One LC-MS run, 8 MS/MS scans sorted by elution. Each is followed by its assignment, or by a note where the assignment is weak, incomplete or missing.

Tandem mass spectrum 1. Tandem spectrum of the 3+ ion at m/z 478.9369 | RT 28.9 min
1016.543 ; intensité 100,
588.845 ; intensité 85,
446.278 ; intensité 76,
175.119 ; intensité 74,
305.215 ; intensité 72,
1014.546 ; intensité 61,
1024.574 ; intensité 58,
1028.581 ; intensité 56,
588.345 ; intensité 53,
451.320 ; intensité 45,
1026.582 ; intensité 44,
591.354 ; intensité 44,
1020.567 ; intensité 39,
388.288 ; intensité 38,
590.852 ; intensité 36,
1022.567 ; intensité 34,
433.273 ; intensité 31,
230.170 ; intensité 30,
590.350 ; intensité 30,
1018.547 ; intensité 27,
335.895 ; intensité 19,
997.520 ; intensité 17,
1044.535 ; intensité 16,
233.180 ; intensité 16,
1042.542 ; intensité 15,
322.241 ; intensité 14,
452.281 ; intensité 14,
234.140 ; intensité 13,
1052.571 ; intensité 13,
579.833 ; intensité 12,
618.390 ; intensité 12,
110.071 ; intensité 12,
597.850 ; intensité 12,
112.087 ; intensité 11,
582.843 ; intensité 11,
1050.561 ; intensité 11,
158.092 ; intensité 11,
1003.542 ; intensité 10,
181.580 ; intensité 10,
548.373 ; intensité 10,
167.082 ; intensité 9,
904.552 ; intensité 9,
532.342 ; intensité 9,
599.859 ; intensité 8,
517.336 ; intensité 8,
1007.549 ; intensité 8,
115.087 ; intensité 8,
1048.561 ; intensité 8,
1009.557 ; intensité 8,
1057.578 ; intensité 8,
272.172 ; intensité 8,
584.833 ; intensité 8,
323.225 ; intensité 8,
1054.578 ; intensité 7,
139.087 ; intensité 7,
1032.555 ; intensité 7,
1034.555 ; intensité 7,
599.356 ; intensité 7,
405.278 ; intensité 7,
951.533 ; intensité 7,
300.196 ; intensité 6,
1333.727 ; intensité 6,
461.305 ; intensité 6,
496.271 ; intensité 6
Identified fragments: -
Putative peptide: unknown

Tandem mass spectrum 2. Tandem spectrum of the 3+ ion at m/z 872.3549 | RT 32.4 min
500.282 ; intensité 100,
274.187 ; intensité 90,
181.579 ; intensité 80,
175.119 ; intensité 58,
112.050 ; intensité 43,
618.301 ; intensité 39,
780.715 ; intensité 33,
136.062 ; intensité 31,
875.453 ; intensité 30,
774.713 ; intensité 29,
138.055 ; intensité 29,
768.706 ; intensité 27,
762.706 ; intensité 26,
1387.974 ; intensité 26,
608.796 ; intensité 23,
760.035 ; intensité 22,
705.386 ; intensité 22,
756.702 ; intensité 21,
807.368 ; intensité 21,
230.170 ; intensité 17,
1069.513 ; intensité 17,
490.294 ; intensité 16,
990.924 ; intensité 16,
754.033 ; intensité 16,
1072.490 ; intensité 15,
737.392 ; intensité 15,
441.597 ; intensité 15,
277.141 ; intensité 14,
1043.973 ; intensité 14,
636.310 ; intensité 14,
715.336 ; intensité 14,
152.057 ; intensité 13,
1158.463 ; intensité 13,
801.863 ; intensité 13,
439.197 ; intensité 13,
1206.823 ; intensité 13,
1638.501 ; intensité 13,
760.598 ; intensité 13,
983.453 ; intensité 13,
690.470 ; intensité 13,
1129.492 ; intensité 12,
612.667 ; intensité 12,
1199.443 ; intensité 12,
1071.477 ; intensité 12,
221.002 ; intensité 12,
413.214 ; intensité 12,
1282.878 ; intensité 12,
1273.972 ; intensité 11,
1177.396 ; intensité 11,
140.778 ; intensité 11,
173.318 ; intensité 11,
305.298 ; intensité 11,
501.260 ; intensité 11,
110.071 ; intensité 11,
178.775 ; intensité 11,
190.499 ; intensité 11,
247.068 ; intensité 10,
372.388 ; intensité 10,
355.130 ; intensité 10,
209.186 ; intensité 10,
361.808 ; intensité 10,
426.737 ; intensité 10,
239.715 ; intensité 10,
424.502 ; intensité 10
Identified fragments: -
Putative peptide: not identified

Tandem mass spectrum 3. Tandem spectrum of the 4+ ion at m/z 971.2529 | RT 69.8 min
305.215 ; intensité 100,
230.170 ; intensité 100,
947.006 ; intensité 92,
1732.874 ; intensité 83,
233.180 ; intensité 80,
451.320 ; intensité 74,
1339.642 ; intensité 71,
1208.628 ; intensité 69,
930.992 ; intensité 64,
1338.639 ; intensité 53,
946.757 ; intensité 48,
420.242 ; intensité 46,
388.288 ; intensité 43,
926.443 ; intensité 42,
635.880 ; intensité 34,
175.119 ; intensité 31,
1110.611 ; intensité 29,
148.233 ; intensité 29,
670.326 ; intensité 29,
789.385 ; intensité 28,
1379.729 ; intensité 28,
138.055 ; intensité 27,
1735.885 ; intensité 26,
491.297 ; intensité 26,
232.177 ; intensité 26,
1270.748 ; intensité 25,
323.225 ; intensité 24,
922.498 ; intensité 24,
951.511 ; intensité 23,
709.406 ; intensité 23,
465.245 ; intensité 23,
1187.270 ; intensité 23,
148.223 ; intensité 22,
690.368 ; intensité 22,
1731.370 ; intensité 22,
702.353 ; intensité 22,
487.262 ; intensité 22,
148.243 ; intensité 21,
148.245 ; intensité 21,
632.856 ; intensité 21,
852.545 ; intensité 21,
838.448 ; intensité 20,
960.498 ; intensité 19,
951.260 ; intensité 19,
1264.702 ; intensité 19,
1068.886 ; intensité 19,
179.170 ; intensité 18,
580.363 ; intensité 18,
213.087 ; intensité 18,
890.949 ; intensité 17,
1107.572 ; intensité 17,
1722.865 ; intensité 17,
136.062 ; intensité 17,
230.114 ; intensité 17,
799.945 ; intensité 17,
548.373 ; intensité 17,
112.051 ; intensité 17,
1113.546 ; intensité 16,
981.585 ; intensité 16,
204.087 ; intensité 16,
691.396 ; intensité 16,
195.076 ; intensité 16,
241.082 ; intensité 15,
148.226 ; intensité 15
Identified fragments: -
Putative peptide: no peptide assigned

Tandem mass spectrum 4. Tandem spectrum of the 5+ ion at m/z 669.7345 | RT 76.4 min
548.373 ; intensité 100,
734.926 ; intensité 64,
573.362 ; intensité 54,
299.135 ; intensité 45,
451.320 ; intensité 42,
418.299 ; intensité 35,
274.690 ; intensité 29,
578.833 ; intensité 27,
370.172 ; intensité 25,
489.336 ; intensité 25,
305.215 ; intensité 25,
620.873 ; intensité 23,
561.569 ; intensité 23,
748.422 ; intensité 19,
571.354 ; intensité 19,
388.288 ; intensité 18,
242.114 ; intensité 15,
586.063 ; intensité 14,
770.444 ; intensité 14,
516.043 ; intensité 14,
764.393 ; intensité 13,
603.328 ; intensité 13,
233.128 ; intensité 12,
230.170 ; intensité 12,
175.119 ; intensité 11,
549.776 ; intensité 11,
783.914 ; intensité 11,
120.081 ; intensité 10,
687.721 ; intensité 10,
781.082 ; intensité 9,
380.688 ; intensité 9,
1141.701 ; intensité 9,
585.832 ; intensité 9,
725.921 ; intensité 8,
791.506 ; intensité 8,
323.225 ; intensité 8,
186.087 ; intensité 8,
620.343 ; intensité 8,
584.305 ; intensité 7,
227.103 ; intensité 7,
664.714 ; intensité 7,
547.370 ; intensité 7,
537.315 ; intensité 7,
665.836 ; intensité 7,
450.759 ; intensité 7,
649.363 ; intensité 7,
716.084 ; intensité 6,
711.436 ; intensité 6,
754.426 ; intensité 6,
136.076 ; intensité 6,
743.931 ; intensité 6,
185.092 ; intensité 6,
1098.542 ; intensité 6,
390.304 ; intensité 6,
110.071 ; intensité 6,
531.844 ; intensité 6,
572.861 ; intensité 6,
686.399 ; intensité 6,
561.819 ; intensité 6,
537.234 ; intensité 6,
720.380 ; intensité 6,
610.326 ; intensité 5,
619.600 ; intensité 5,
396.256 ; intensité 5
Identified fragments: -
Putative peptide: not identified

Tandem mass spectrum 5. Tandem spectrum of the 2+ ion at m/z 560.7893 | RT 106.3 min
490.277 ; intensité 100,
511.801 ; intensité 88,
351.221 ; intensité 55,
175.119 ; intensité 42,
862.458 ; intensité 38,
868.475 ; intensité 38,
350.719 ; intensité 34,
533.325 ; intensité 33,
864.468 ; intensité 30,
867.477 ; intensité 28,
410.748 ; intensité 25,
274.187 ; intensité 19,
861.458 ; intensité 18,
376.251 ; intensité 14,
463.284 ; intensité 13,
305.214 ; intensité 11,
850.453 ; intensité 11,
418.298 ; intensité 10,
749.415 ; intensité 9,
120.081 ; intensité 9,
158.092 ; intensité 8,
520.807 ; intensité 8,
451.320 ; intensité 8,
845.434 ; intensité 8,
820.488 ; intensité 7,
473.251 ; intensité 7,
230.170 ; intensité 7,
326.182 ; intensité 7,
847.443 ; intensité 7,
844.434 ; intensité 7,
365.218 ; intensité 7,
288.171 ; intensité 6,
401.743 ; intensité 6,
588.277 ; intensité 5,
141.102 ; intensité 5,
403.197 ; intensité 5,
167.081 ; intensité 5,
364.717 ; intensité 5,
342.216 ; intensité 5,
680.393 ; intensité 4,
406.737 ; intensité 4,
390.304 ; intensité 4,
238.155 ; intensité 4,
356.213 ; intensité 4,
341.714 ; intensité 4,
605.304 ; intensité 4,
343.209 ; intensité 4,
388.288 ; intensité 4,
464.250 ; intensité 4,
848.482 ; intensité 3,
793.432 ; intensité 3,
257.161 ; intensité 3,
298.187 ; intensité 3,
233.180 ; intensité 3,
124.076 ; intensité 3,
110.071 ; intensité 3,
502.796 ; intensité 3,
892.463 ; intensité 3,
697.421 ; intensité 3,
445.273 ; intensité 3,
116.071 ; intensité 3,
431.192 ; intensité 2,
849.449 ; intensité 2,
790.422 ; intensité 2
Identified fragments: -
Putative peptide: no peptide assigned

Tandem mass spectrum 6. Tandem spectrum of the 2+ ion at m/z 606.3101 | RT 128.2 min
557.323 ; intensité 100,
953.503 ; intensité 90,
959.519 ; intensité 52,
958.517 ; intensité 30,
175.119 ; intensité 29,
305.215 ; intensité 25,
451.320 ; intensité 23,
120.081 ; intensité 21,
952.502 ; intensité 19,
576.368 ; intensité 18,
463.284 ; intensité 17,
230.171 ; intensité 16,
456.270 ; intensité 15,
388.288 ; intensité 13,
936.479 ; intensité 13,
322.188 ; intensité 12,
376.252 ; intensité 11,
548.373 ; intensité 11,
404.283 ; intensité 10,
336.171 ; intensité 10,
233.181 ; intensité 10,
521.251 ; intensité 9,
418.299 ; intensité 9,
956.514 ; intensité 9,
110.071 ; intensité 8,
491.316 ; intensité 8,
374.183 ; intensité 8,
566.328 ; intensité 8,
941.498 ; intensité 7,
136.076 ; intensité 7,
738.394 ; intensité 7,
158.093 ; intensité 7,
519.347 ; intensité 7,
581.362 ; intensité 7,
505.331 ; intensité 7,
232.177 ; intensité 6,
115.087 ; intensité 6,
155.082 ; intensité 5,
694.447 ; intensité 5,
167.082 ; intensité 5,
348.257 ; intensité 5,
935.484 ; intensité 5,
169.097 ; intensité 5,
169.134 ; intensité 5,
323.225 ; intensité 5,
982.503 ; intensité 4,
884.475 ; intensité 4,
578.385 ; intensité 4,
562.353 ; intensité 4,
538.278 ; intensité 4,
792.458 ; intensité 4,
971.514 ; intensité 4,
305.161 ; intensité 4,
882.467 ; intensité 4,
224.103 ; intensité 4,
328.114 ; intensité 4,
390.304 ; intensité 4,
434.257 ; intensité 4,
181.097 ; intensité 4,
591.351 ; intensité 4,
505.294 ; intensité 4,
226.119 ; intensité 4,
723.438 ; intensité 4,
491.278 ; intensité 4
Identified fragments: 175.119 -> y1 +R | 322.188 -> y2 +F | 376.252 -> b1 +[TMTpro]-A | 463.284 -> b2 +S | 576.368 -> b3 +L | 723.438 -> b4 +F | 158.093 -> y1-NH3 | 305.161 -> y2-NH3 | 538.278 -> y4-H3PO4 | 738.394 -> y6-H3PO4 | 792.458 -> b5-H3PO4 | 348.257 -> a1 | 548.373 -> a3 | 557.323 -> p-H3PO4^2 | 120.081 -> immonium F | 305.215 -> intact tag
Putative peptide: [TMTpro]-ASLFS[Phospho]FR [90%]

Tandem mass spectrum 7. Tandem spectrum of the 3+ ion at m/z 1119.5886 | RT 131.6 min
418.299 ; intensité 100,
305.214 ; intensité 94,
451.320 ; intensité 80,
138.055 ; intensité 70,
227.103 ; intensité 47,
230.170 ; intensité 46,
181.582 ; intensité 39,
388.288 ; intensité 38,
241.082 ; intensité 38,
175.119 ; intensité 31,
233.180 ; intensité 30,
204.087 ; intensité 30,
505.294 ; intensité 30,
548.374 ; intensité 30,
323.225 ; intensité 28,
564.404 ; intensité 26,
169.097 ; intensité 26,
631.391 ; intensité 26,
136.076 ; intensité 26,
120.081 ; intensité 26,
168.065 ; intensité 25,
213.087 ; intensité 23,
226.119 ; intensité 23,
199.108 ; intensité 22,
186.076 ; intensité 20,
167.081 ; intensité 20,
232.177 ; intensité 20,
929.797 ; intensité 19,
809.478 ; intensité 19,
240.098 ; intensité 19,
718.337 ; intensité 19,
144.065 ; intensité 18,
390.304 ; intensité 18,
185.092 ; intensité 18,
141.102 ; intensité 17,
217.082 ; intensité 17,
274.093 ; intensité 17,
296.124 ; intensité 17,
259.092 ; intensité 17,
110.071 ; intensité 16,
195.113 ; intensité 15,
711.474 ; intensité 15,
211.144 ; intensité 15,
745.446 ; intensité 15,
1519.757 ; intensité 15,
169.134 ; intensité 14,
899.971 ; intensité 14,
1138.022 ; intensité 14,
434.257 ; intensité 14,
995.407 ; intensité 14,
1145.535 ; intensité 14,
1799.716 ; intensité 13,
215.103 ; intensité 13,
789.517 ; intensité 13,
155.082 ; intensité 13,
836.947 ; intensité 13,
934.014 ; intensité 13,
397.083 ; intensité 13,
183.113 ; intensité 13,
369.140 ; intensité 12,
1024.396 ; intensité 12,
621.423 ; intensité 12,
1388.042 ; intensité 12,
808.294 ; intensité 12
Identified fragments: -
Putative peptide: unassigned

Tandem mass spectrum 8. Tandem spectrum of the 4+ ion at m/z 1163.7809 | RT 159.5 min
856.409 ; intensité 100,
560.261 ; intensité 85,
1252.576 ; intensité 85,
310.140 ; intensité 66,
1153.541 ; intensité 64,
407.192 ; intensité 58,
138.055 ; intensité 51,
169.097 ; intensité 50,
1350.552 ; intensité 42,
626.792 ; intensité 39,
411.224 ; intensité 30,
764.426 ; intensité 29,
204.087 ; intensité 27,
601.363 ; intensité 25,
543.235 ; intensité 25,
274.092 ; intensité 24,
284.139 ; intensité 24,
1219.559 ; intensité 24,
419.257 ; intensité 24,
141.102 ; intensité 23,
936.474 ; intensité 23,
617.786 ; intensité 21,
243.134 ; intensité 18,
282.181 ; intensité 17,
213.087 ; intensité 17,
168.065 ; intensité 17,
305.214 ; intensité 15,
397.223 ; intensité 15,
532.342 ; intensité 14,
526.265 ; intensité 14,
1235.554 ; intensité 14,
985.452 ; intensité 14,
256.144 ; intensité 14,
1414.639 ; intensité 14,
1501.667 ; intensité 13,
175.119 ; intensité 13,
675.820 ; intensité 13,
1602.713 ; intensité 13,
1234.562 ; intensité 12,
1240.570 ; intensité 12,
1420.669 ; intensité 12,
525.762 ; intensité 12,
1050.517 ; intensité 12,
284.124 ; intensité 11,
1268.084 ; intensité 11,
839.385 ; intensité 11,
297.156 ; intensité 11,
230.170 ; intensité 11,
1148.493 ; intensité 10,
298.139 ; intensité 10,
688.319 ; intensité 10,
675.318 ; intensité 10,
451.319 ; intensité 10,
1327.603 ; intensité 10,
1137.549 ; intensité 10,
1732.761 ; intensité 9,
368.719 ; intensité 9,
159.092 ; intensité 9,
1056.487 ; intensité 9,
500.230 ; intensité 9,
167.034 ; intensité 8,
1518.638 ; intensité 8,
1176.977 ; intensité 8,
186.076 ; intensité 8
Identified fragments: -
Putative peptide: no confident match

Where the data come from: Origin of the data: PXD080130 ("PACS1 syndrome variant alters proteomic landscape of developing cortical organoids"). Organism of origin: Homo sapiens. Protease: trypsin. MS2 spectra: HCD, acquired on Orbitrap Fusion Lumos.